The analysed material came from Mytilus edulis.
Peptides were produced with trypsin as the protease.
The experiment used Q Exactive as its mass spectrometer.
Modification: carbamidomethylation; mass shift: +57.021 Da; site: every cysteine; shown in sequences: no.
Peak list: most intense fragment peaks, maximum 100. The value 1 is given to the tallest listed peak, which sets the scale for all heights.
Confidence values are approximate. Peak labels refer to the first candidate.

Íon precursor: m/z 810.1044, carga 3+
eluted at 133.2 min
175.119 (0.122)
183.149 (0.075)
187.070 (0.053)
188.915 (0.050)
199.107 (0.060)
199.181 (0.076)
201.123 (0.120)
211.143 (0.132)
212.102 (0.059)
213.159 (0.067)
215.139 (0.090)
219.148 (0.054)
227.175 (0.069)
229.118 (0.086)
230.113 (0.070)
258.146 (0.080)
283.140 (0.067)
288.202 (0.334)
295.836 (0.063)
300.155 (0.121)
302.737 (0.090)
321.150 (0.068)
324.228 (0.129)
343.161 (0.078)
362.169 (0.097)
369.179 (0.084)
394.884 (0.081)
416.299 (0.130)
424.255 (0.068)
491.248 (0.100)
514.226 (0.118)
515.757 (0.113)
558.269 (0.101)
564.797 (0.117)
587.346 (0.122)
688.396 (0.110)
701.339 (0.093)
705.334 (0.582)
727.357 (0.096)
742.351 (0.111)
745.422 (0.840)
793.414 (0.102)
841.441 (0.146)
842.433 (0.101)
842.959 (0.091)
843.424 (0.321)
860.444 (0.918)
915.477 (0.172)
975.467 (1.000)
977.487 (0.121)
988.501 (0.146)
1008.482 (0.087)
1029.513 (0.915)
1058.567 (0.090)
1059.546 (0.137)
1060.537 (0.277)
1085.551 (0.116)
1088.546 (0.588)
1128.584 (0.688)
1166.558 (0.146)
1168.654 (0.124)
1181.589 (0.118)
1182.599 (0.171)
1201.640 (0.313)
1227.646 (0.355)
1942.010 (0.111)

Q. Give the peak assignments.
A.
ion	m/z
y1	175.12
y2	288.20
y5	587.35
y6	688.40
y7	745.42
y8	860.44
y9	975.47
y10	1088.55
y11	1201.64
b5	558.27
b6	705.33
b8	915.48
b9	1029.51
b10	1128.58
b10++	564.80
b11	1227.65
b15++	842.43
y8-NH3	843.42
internal-PI-CO	183.15
internal-LL-CO	199.18
internal-LD-CO	201.12
internal-PI	211.14
internal-GTA-H2O	212.10
internal-VL	213.16
internal-LL	227.18
internal-LD	229.12
internal-GTA	230.11
internal-AVE	300.16
internal-PINV	424.26

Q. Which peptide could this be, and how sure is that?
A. SVYAHFPINVVLLDN[Deamidated]GTAVEIR, 99%

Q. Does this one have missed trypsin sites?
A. No, none.